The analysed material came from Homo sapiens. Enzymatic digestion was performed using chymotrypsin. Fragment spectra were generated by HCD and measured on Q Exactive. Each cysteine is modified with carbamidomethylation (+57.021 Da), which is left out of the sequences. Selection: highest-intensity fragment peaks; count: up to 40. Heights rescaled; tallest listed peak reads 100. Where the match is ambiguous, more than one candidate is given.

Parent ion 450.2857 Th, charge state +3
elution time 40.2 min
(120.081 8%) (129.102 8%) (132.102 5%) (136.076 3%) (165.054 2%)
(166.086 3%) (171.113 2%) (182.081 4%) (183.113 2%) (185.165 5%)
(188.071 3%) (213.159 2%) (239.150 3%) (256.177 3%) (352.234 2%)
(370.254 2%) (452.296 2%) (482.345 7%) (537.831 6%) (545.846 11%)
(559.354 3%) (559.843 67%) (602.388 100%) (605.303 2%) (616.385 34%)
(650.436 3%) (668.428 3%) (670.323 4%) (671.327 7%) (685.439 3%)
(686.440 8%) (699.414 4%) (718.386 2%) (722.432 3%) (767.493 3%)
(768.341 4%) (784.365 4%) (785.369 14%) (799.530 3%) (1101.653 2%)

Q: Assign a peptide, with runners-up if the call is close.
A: {"VRLIPAPRGTGIV": 0.99}

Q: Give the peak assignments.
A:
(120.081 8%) [b2-NH3++] (129.102 8%) [unknown] (132.102 5%) [unknown] (136.076 3%) [unknown] (165.054 2%) [unknown]
(166.086 3%) [unknown] (171.113 2%) [unknown] (182.081 4%) [unknown] (183.113 2%) [unknown] (185.165 5%) [unknown]
(188.071 3%) [unknown] (213.159 2%) [y2-H2O] (239.150 3%) [b2-NH3] (256.177 3%) [b2] (352.234 2%) [b3-NH3]
(370.254 2%) [unknown] (452.296 2%) [b8++] (482.345 7%) [b4] (537.831 6%) [unknown] (545.846 11%) [unknown]
(559.354 3%) [unknown] (559.843 67%) [b11++] (602.388 100%) [unknown] (605.303 2%) [unknown] (616.385 34%) [b12++]
(650.436 3%) [b6] (668.428 3%) [unknown] (670.323 4%) [unknown] (671.327 7%) [unknown] (685.439 3%) [unknown]
(686.440 8%) [unknown] (699.414 4%) [y7] (718.386 2%) [unknown] (722.432 3%) [unknown] (767.493 3%) [unknown]
(768.341 4%) [unknown] (784.365 4%) [unknown] (785.369 14%) [unknown] (799.530 3%) [unknown] (1101.653 2%) [b11-NH3]